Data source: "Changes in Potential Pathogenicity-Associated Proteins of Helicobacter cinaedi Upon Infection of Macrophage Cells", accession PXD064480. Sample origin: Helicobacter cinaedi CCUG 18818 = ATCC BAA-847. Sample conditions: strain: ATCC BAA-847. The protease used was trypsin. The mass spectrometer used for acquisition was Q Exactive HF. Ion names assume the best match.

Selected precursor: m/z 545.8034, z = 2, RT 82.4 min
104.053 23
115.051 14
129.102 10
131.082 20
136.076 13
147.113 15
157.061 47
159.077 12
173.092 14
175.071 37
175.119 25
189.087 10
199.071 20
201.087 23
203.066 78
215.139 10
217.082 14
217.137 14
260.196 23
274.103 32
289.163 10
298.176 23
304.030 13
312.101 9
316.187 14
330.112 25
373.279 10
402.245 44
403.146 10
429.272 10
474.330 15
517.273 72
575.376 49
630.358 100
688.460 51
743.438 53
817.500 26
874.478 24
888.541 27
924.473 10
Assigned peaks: y1 147.113; y2 260.196; y3 373.279; y4 474.330; y5 575.376; y6 688.460; y7 817.500; y8 888.541; b2 203.066; b3 274.103; b4 403.146; y1-H2O 129.102; a2 175.071; ITT-H2O internal 298.176; ITT internal 316.187; ITTL internal 429.272
Candidate: SDAEITTLLK
Reliability: very high
Modified residues: none
Calculated monoisotopic mass: 1089.5918 Da
Mass error: +0.5 ppm
Share of listed intensity explained: 41%
Source protein: Chromosome partitioning protein (parB, A0AAI8MN30)
Species: Helicobacter cinaedi
Neutral mass: 1089.592 Da
Probable co-eluting peptide: ESMLLDINR (2+, m/z 545.78): y1 175.119; b2 217.082; y2 289.163; y3 402.245; y4 517.273; y5 630.358; y6 743.438; y7 874.478